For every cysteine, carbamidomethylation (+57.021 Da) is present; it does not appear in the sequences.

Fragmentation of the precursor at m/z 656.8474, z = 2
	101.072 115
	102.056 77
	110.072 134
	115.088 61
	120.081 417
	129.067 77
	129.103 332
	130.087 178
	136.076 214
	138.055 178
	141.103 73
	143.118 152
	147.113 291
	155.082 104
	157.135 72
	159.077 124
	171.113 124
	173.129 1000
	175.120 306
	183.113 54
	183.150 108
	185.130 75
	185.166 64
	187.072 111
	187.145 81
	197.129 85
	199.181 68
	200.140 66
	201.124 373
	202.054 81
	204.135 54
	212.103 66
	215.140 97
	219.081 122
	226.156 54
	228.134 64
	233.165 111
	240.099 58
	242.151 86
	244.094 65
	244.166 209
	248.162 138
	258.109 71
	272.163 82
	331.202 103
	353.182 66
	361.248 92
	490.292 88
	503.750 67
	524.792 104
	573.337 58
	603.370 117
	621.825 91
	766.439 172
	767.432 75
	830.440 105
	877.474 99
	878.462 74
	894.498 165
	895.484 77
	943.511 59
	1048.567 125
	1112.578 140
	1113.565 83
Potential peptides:
* SIAM[Oxidation]QYLELTK, probability 0.99
Elemental formula: C58H97N13O19S
Mass error: +4.4 ppm
Matched intensity: 54%
From protein: von Willebrand factor A domain-containing protein 8 (VWA8, A3KMH1)
Location: 118-128
Protein's organism: Homo sapiens
Matched peaks: 101.072 imm. Q | 102.056 imm. E | 129.103 y1-18 | 130.087 y1-17 | 136.076 imm. Y | 147.113 y1 | 157.135 int(IA-28) | 173.129 a2 | 183.113 b2-18 | 185.130 int(IA) | 187.145 int(LT-28) | 197.129 int(LT-18) | 201.124 b2 | 215.140 int(LT) | 219.081 int(AM[Oxidation]) | 244.166 a3 | 248.162 y2 | 272.163 b3 | 361.248 y3 | 490.292 y4 | 603.370 y5 | 766.439 y6 | 877.474 y7-17 | 894.498 y7 | 1048.567 y9-64 | 1112.578 y9

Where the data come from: Species: Homo sapiens. Conditions of this sample: method: Q Exactive, LC-MS/MS. The proteins had been digested by trypsin. Precursors were fragmented using HCD.